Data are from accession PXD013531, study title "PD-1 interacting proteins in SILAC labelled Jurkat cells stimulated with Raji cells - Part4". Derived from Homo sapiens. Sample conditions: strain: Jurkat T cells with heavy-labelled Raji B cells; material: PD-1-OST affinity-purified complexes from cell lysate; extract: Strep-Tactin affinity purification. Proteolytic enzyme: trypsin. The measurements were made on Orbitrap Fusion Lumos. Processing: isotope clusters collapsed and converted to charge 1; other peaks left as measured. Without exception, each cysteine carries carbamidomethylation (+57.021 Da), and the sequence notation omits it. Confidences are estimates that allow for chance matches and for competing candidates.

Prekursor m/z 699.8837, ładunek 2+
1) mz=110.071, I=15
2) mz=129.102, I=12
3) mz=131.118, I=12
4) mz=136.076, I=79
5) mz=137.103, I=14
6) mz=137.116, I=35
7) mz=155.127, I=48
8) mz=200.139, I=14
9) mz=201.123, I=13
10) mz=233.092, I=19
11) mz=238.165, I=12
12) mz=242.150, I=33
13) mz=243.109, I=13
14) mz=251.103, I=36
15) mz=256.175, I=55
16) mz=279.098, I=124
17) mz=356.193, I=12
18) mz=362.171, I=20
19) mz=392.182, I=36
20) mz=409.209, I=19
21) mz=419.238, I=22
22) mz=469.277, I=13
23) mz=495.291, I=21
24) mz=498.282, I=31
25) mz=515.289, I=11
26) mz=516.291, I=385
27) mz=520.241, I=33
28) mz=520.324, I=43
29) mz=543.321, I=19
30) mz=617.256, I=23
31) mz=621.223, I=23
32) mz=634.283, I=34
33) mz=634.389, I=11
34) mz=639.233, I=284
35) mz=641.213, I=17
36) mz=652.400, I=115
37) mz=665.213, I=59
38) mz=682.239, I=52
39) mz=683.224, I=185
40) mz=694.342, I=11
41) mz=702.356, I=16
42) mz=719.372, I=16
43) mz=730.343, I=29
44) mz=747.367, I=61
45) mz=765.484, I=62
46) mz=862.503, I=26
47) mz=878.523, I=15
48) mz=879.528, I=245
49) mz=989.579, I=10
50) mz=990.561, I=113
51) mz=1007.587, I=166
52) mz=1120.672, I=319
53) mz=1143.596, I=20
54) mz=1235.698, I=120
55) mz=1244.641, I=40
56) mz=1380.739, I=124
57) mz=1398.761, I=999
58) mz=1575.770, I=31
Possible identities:
#1 YDLQNLK(+8)PYTK(+8) | 0.99
Precursor mass error: +0.2 ppm | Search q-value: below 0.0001 | Protein: Receptor-type tyrosine-protein phosphatase C (PTPRC, P08575) | Residues: 444-454 | Protein's organism: Homo sapiens | Observed mass: 1397.753 Da | Order not fixed by the main ion series: none
Peak annotations:
155.127 y1+ +K(+8)
256.175 y2+ +T
419.238 y3+ +Y
516.291 y4+ +P
652.400 y5+ +K(+8)
765.484 y6+ +L
879.528 y7+ +N
1007.587 y8+ +Q
1120.672 y9+ +L
1235.698 y10+ +D
279.098 b2+ +YD
392.182 b3+ +L
520.241 b4+ +Q
634.283 b5+ +N
747.367 b6+ +L
1143.596 b9+ +K(+8)PY
1244.641 b10+ +T
137.116 y1-H2O+
238.165 y2-H2O+
498.282 y4-H2O+
634.389 y5-H2O+
862.503 y7-NH3+
989.579 y8-H2O+
990.561 y8-NH3+
495.291 y8-H2O++
617.256 b5-NH3+
730.343 b6-NH3+
251.103 a2+
719.372 a6+
1398.761 prec+
242.150 int LQ
243.109 int QN
356.193 int LQN
362.171 int PYT
469.277 int LQNL
136.076 imm. Y